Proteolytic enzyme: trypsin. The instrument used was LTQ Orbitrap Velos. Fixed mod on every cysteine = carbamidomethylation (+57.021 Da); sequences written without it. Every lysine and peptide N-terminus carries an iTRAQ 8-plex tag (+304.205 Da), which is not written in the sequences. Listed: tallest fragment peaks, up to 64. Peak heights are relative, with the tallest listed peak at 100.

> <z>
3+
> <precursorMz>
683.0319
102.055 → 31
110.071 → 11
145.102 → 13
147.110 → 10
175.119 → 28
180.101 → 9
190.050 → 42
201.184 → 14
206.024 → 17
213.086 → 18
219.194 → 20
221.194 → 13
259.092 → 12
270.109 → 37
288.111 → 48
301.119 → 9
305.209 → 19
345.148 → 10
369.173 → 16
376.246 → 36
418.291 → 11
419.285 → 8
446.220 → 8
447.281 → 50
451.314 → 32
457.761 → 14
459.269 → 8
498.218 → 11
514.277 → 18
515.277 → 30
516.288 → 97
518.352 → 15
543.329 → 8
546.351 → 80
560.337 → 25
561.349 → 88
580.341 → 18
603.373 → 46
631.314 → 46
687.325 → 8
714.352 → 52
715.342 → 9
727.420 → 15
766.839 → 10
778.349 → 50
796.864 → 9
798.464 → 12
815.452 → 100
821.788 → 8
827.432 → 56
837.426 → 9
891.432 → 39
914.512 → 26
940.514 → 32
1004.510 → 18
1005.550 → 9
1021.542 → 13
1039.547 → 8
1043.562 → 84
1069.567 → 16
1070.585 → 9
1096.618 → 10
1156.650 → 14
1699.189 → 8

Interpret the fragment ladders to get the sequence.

Precursor (3+) at m/z 683.0319: neutral mass 2046.074 Da.

The y series is read from the C-terminus and starts from water plus a proton (19.018):
y1 175.119: +156.101 = R
y? 459.269: +284.150 = a gap (could be Q + R, in either order)
y? 516.288: +57.019 = G
y? 631.314: +115.026 = D
y? 778.349: +147.035 = M(+15.99)
y? 891.432: +113.083 = L/I
y? 1004.510: +113.078 = L/I
Gap from the last y ion to MH+: 1042.57 = a gap that this step does not resolve

b ladder, starting at 1.007 for a proton, read from the N-terminus:
b1 376.246: +375.239 = A with the terminal +304.21
b2 447.281: +71.035 = A
b3 546.351: +99.070 = V
b4 603.373: +57.022 = G
b6 815.452: +212.079 = a gap (could be D + P, in either order)
b7 914.512: +99.060 = V
b8 1043.562: +129.050 = E
b9 1156.650: +113.088 = L/I

That gives AAVG[212.079 Da]VELLM[+15.9949]DG[284.150 Da]R; these steps do not settle the rest. Each L may be isoleucine.

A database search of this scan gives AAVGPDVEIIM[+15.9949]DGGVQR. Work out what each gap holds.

PD accounts for the 212.079 gap (calc. 212.080).
GVQ accounts for the 284.150 gap (calc. 284.148).
The whole peptide comes to 2046.072 Da, against 2046.074 measured.

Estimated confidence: 0.99
Peak annotations:
m/z 102.055: immonium E
m/z 175.119: y(1)
m/z 213.086: int PD
m/z 270.109: int GPD
m/z 305.209: tag ion
m/z 369.173: int VGPD
m/z 376.246: b(1)
m/z 419.285: a(2)
m/z 446.220: y(8)^2
m/z 447.281: b(2)
m/z 459.269: y(4)
m/z 516.288: y(5)
m/z 518.352: a(3)
m/z 546.351: b(3)
m/z 603.373: b(4)
m/z 631.314: y(6)
m/z 714.352: y(13)-NH3^2
m/z 778.349: y(7)
m/z 815.452: b(6)
m/z 827.432: y(8)-CH4SO
m/z 891.432: y(8)
m/z 914.512: b(7)
m/z 940.514: y(9)-CH4SO
m/z 1004.510: y(9)
m/z 1043.562: b(8)
m/z 1156.650: b(9)